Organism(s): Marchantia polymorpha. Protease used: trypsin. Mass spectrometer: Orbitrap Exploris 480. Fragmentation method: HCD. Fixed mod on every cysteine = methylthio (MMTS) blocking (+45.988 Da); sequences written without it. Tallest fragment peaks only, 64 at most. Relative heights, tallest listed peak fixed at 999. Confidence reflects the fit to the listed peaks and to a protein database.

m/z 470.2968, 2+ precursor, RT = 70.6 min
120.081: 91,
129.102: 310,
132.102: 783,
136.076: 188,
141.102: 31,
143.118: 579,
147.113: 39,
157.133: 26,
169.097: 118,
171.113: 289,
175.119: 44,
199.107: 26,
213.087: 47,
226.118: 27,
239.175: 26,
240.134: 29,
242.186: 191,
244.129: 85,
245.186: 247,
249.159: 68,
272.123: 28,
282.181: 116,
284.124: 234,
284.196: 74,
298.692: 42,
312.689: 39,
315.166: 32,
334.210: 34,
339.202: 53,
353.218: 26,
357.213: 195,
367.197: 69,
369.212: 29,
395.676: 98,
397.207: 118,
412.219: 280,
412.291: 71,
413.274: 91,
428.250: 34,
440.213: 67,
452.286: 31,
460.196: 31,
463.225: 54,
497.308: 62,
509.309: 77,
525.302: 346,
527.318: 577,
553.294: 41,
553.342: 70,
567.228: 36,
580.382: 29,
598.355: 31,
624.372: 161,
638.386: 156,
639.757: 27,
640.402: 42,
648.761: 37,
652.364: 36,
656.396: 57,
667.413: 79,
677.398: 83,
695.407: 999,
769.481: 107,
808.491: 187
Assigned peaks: 132.102: y_1 +L, 245.186: y_2 +I, 413.274: y_4 +PA, 656.396: y_6 +KD, 769.481: y_7 +L, 171.113: b_2 +AV, 284.196: b_3 +L, 412.291: b_4 +K, 527.318: b_5 +D, 624.372: b_6 +P, 312.689: b_6^2, 695.407: b_7 +A, 808.491: b_8 +I, 638.386: y_6-H2O, 509.309: b_5-H2O, 677.398: b_7-H2O, 339.202: b_7-H2O^2, 143.118: a_2, 667.413: a_7, 141.102: int PA-CO, 169.097: int PA, 213.087: int DP, 242.186: int LK, 244.129: int KD, 282.181: int PAI, 284.124: int DPA, 357.213: int LKD, 397.207: int DPAI, 412.219: int KDPA
Shortlist:
1. AVLKDPAIL | 99%
Mods: none | Monoisotopic mass: 938.5801 Da | Precursor error: -1.1 ppm | Matched intensity: 74% | Precursor neutral mass: 938.579 Da | Cleavage: one end was not made by the enzyme